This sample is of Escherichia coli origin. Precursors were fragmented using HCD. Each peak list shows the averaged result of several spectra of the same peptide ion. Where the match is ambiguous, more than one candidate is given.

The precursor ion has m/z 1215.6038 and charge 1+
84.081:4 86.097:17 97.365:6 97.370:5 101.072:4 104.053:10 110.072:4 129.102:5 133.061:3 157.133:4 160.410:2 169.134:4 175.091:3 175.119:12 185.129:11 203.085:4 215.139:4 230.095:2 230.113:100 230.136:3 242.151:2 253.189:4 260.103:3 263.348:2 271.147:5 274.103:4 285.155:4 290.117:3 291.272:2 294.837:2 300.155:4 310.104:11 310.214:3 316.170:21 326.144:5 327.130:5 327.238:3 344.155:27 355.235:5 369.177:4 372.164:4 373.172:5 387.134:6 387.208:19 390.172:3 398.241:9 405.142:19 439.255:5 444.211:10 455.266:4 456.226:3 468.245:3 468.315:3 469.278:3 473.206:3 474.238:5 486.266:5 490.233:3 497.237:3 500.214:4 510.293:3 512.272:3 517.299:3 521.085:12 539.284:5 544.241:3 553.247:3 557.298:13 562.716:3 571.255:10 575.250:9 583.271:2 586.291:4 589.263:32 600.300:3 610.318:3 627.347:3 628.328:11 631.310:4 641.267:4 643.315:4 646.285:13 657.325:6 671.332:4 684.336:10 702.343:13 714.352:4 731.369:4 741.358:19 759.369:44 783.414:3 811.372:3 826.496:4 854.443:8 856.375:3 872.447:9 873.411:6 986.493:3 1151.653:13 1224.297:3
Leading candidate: AIMASDLGLNPN (secure, 99%)
Matched intensity: 57%
Backbone bonds with an ion: 10 of 11
Stretches of unproven order: A1-I2
Assigned peaks: immonium L/I at 86.097 | immonium M at 104.053 | y1 at 133.061 | a2 at 157.133 | internal MA-CO at 175.091 | b2 at 185.129 | internal MA at 203.085 | y2 at 230.113 | internal ASD at 274.103 | internal GLN at 285.155 | internal MAS at 290.117 | b3 at 316.170 | y3-H2O at 326.144 | y3 at 344.155 | internal SDLG at 373.172 | b4 at 387.208 | internal LGLN at 398.241 | internal MASD at 405.142 | b5 at 474.238 | b6-H2O at 571.255 | b6 at 589.263 | y6-NH3 at 610.318 | y6 at 627.347 | b7-H2O at 684.336 | b7 at 702.343 | a8 at 731.369 | b8-H2O at 741.358 | b8 at 759.369 | b9-H2O at 854.443 | b9 at 872.447 | b10 at 986.493